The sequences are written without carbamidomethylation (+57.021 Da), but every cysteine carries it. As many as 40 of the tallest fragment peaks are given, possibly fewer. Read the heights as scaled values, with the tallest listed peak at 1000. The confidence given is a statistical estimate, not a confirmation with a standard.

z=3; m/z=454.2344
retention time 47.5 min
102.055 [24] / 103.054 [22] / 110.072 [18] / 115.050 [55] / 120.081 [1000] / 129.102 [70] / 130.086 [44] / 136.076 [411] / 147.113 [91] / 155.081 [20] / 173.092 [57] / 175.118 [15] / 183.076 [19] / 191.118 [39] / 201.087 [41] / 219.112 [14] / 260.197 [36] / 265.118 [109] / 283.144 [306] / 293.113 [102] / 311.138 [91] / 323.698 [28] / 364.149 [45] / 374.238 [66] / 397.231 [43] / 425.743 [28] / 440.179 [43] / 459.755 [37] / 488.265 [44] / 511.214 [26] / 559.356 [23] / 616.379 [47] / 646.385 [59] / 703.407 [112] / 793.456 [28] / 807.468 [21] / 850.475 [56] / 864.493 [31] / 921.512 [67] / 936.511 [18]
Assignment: FYEAFSK[+114.0429]NLK (99%)
Calculated mass: 1359.6823 Da | Explained intensity: 86% | Cleavages seen: 8 of 9 | Measured neutral mass: 1359.681 Da | Order not shown by the fragments: F1-Y2
Fragment assignments: 102.055 -> Imm-E; 120.081 -> Imm-F; 129.102 -> y1-H2O+; 130.086 -> y1-NH3+; 136.076 -> Imm-Y; 147.113 -> y1+; 173.092 -> internal-EA-CO; 183.076 -> internal-EA-H2O; 191.118 -> internal-AF-CO; 201.087 -> internal-EA; 219.112 -> internal-AF; 260.197 -> y2+; 265.118 -> internal-YE-CO; 283.144 -> a2+; 293.113 -> internal-YE; 311.138 -> b2+; 364.149 -> internal-YEA; 374.238 -> y3+; 425.743 -> y6++; 440.179 -> b3+; 511.214 -> b4+; 616.379 -> y4+; 703.407 -> y5+; 850.475 -> y6+; 921.512 -> y7+

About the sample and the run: The sample material stems from Mus musculus. Experimental condition: material: macrophages; treatment: interleukin-4; extract: K-ε-GG ubiquitin remnant peptide enrichment. Digestion: trypsin. Instrument and fragmentation method: Q Exactive, HCD.